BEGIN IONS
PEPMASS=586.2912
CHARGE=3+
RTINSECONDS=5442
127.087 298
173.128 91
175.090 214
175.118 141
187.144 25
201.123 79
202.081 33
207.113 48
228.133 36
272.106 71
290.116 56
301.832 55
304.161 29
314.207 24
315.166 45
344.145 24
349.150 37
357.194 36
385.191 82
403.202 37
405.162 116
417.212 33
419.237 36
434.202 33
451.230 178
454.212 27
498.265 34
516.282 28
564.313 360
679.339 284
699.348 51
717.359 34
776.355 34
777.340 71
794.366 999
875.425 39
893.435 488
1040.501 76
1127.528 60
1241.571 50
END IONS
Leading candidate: AMSILNSFVN(+0.98)DIFER [very strong]
Monoisotopic mass: 1755.8502 Da | Precursor error: +0.9 ppm | Share of listed intensity explained: 84% | Bonds covered: 12 of 14 | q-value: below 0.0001 | Order not shown by the fragments: A1-S3
Assigned peaks: 175.118 is y1; 304.161 is y2; 451.230 is y3; 564.313 is y4; 679.339 is y5; 794.366 is y6; 893.435 is y7; 1040.501 is y8; 1127.528 is y9; 1241.571 is y10; 290.116 is b3; 403.202 is b4; 516.282 is b5; 717.359 is b7; 434.202 is y3-NH3; 776.355 is y6-H2O; 777.340 is y6-NH3; 875.425 is y7-H2O; 272.106 is b3-H2O; 385.191 is b4-H2O; 699.348 is b7-H2O; 175.090 is a2; 173.128 is int. SI-CO; 201.123 is int. SI; 202.081 is int. NS; 228.133 is int. LN; 314.207 is int. SIL; 315.166 is int. LNS; 344.145 is int. N(+0.98)DI; 349.150 is int. NSF

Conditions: Material from Sordaria macrospora was analysed. Recorded for this sample: strain: R19027 (wild type); genotype: wild type; genome: PRJNA391581; material: mycelium; time: 7 days; medium: BMM liquid medium; method: trypsin digestion, pH 8. Protease: trypsin.